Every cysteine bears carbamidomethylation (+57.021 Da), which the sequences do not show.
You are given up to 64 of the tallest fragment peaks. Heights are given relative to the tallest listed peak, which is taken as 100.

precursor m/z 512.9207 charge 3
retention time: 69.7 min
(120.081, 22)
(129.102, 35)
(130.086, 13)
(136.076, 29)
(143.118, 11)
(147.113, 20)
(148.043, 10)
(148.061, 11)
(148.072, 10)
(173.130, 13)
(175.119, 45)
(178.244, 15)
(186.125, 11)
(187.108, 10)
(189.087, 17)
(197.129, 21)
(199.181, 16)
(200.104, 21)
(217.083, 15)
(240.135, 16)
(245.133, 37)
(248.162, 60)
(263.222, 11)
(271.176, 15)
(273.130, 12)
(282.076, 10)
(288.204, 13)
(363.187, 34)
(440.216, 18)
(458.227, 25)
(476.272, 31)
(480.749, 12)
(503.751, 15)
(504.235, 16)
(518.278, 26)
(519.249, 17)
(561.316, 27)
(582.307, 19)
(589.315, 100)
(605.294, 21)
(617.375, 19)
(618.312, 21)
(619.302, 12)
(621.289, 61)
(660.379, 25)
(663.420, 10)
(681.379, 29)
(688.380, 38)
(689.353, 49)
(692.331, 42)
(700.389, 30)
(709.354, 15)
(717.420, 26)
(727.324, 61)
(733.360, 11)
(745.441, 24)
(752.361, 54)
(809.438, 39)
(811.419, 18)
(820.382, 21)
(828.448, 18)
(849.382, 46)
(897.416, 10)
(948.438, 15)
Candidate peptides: {"RDVFAVCAVNEEK": 0.99}
Modifications: only the fixed ones; Precursor mass error: +0.0 ppm; Share of listed intensity explained: 27%; Cleavages seen: 7 of 12; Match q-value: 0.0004; Protein match: Tudor domain-containing protein (ekl-1, Q19731); Location: 439-451; Protein's organism: Caenorhabditis elegans; Neutral mass: 1535.740 Da; Residues the ladder does not order: R1-F4, N10-E12
Identified fragments:
ion	m/z
immonium F	120.081
y1-H2O	129.102
y1-NH3	130.086
y1	147.113
b4	518.278
y4	519.249
a5	561.316
b5	589.315
y5	618.312
b6	688.380
y6	689.353
y7	849.382
y8	948.438
Likely interfering peptide: KAEEYAQQLIDTK/3 at m/z 512.94, with y2 248.162, y3 363.187, b4 458.227, y4 476.272, b5 621.289, b6 692.331, y6 717.420, b7 820.382

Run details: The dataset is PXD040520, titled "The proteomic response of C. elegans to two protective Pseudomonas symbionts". Sample: Caenorhabditis elegans. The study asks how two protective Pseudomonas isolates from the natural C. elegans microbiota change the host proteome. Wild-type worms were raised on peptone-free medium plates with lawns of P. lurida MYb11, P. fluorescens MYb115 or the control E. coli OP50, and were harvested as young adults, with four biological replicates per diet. Experimental condition: material: whole body; genotype: wild type; treatment: Escherichia coli OP50 (control); time: 12 h post L4 (young adult); medium: peptone-free medium plates. Protein cleavage by trypsin. Fragmentation: HCD; instrument: Orbitrap Fusion Lumos.